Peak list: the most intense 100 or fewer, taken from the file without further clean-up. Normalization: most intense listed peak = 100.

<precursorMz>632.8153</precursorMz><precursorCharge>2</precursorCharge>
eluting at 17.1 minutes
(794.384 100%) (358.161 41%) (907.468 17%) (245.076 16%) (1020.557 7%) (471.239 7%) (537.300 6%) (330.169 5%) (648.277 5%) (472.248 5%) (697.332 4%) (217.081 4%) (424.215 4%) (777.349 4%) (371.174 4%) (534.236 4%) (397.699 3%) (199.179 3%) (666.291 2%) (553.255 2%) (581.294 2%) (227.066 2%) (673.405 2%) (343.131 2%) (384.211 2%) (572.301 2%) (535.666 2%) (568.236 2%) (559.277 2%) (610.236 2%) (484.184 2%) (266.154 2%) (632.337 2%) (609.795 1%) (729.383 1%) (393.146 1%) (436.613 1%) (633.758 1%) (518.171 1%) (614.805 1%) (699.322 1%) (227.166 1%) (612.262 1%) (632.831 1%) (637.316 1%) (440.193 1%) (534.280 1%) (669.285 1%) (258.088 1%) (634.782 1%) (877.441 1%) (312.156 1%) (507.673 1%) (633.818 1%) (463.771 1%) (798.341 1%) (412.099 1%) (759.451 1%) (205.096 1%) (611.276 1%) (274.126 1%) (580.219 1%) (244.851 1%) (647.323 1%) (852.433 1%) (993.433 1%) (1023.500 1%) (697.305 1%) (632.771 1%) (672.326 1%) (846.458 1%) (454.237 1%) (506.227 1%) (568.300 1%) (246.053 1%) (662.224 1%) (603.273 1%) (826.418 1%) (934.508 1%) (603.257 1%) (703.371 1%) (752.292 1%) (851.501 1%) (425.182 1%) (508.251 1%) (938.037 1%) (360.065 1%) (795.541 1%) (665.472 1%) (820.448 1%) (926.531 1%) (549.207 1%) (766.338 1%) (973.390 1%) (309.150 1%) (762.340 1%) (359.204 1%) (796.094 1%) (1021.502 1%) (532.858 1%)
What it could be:
* DEIIPC[Carbamidomethyl]IYNK (secure)
Modified residues: carbamidomethylation on C6 | Chemical formula: C56H89N13O18S | Precursor error: -0.7 ppm | Share of listed intensity explained: 72% | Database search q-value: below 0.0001 | Organism: Saccharomyces cerevisiae
Annotated peaks: 217.08 a2 | 227.07 b2-H2O | 245.08 b2 | 258.09 internal PC[Carbamidomethyl] | 330.17 a3 | 358.16 b3 | 371.17 internal IPC[Carbamidomethyl] | 397.70 y6^2 | 424.22 y3 | 454.24 y7^2 | 471.24 b4 | 534.24 internal PC[Carbamidomethyl]IY | 537.30 y4 | 568.30 b5 | 648.28 internal PC[Carbamidomethyl]IYN | 697.33 y5 | 777.35 y6-NH3 | 794.38 y6 | 907.47 y7 | 1020.56 y8

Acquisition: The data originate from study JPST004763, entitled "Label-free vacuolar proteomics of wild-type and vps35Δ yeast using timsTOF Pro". The sample material stems from Saccharomyces cerevisiae. Sample details: strain: BY4741; material: isolated vacuoles; genotype: vps35 deletion; time: stationary phase. Proteins were digested with trypsin. Recorded on timsTOF Pro.